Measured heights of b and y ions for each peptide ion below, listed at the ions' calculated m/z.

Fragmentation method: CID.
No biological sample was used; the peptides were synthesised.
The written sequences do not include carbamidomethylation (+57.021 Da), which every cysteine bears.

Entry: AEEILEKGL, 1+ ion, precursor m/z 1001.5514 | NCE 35
317.218	17	y3
330.130	17	b3
443.214	37	b4
446.261	18	y4
556.298	44	b5
559.345	17	y5
672.429	16	y6
685.340	100	b6
801.472	22	y7
813.435	21	b7
870.457	88	b8

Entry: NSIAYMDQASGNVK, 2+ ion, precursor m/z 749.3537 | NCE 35
246.181	9	y2
315.166	46	b3
360.224	9	y3
386.203	26	b4
409.704	6	y8^2
417.246	43	y4
475.224	6	y9^2
504.278	66	y5
549.267	20	b5
556.756	14	y10^2
575.315	34	y6
592.274	9	y11^2
648.816	37	y12^2
680.307	20	b6
692.332	14	y13^2
703.373	34	y7
795.334	14	b7
818.400	66	y8
923.393	14	b8
949.441	91	y9
994.430	37	b9
1081.462	23	b10
1112.504	97	y10
1138.483	9	b11
1183.541	100	y11
1252.526	23	b12
1296.625	9	y12
1351.595	23	b13

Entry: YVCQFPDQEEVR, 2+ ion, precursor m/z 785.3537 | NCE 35
263.139	1	b2
274.187	2	y2
403.230	2	y3
423.170	7	b3
436.709	7	y7^2
532.273	4	y4
551.228	6	b4
654.288	53	y10^2
660.331	5	y5
698.297	32	b5
703.822	2	y11^2
775.358	3	y6
872.411	100	y7
910.376	2	b7
1019.479	36	y8
1038.435	2	b8
1147.538	11	y9
1167.478	2	b9
1296.520	2	b10
1307.568	5	y10
1395.589	2	b11

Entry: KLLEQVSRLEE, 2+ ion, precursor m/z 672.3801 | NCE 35
242.186	4	b2
277.103	1	y2
355.270	5	b3
390.187	2	y3
477.790	15	b8^2
484.313	8	b4
534.332	16	b9^2
546.288	10	y4
598.854	100	b10^2
608.333	11	y10^2
612.372	3	b5
633.320	28	y5
711.440	8	b6
732.389	21	y6
798.472	5	b7
860.447	37	y7
954.573	12	b8
989.490	33	y8
1067.657	9	b9
1102.574	48	y9
1196.700	3	b10
1215.658	29	y10

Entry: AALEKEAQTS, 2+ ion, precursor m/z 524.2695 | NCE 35
207.098	22	y2
256.166	5	b3
335.156	11	y3
385.208	24	b4
406.193	5	y4
421.224	8	b8^2
453.232	84	y8^2
471.748	100	b9^2
488.751	5	y9^2
513.303	8	b5
535.236	3	y5
642.346	11	b6
663.331	19	y6
713.383	30	b7
792.373	19	y7
841.441	70	b8
905.457	14	y8

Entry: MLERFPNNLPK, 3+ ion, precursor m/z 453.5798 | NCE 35
245.132	6	b2
341.698	2	y6^2
444.723	3	b7^2
493.283	5	y8^2
558.287	100	b9^2
614.346	43	y10^2
677.344	1	b5
682.388	2	y6

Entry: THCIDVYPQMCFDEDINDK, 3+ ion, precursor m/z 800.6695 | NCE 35
262.140	2	y2
367.172	2	y6^2
376.183	7	y3
399.145	2	b3
424.685	1	y7^2
445.197	1	b7^2
489.267	6	y4
493.724	2	b8^2
498.219	1	y8^2
512.229	2	b4
557.753	10	b9^2
578.235	5	y9^2
604.294	4	y5
623.273	9	b10^2
627.255	7	b5
643.755	7	y10^2
703.289	16	b11^2
726.324	19	b6
733.336	8	y6
756.311	100	y12^2
776.823	5	b12^2
834.336	5	b13^2
837.842	25	y13^2
848.363	9	y7
887.377	5	y14^2
889.387	55	b7
898.857	4	b14^2
944.890	3	y15^2
956.371	6	b15^2
986.440	1	b8
995.432	14	y8
1001.432	2	y16^2
1012.913	9	b16^2
1069.934	4	b17^2
1081.447	2	y17^2
1114.499	7	b9
1127.448	6	b18^2
1149.977	2	y18^2
1155.462	12	y9
1245.539	3	b10
1286.503	7	y10
1511.614	3	y12

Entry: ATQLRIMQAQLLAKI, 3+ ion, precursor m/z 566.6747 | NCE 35
260.197	4	y2
331.234	4	y3
407.734	5	b7^2
442.782	2	y8^2
444.318	9	y4
471.763	7	b8^2
507.282	7	b9^2
508.302	4	y9^2
557.402	12	y5
627.853	19	b11^2
642.895	2	y11^2
683.420	2	b6
684.395	26	b12^2
685.461	14	y6
699.437	9	y12^2
719.914	89	b13^2
756.498	5	y7
763.466	16	y13^2
783.961	100	b14^2
814.460	2	b7
884.556	4	y8

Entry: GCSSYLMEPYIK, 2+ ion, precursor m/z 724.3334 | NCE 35
218.059	2	b2
260.197	7	y2
305.091	3	b3
390.702	4	y6^2
392.123	3	b4
423.260	2	y3
447.244	3	y7^2
520.313	100	y4
528.775	1	y8^2
555.187	12	b5
572.291	1	y9^2
615.807	4	y10^2
649.356	60	y5
668.271	23	b6
695.823	17	y11^2
780.396	64	y6
799.311	25	b7
893.480	65	y7
928.354	52	b8
1025.407	1	b9
1056.543	26	y8
1143.575	15	y9
1188.470	7	b10
1230.608	25	y10
1301.554	33	b11

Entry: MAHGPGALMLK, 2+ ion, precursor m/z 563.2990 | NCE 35
260.197	2	y2
340.144	9	b3
391.237	2	y3
397.165	5	b4
433.704	2	b9^2
462.260	100	y9^2
497.779	6	y10^2
622.277	1	b7
729.433	18	y7
735.361	3	b8
786.454	33	y8
866.401	6	b9
923.513	3	y9
979.485	6	b10

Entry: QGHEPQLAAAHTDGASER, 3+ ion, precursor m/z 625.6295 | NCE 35
436.696	11	y8^2
452.189	2	b4
472.215	4	y9^2
507.734	5	y10^2
519.252	14	y5
543.252	5	y11^2
570.781	4	b11^2
599.794	4	y12^2
621.305	4	b12^2
634.279	11	y6
678.818	4	b13^2
712.350	100	y14^2
735.327	18	y7
776.871	14	y15^2
845.401	25	y16^2
850.885	4	b17^2
872.386	11	y8
873.911	5	y17^2
943.423	4	y9
1003.496	2	b10
1014.460	2	y10

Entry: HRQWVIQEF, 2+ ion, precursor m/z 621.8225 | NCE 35
294.167	6	b2
295.129	4	y2
354.190	4	b5^2
410.732	7	b6^2
422.226	2	b3
423.187	6	y3
474.762	24	b7^2
536.271	6	y4
539.283	100	b8^2
553.293	13	y8^2
608.305	11	b4
635.340	1	y5
707.374	20	b5
820.458	26	b6
821.419	7	y6
948.516	11	b7
949.478	9	y7
1077.559	2	b8
1105.579	1	y8

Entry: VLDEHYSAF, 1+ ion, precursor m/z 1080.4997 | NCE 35
487.219	1	y4
594.288	21	b5
624.278	8	y5
753.320	8	y6
757.352	73	b6
844.384	38	b7
868.347	9	y7
915.421	100	b8
981.431	1	y8